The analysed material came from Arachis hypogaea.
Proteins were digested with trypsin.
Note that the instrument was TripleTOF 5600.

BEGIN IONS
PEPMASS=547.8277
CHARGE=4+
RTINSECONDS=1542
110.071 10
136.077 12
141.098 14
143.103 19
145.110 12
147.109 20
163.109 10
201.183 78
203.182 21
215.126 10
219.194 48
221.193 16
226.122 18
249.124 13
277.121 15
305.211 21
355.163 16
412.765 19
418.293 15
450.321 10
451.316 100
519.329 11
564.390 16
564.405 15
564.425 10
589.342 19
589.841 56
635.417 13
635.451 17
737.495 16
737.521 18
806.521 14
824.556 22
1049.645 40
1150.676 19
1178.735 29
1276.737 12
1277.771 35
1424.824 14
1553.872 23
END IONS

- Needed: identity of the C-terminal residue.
  Lysine, written K.

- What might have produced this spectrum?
  [iTRAQ8plex]-K[iTRAQ8plex]SPQEVFEALK[iTRAQ8plex], 98%

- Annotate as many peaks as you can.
  451.32	y1
1049.65	b4
1277.77	b6
1553.87	b8
824.56	b2
305.21	cleaved tag
737.52	b1
635.45	y3
355.16	internal PQE
564.41	y2
806.52	b2-H2O
1424.82	b7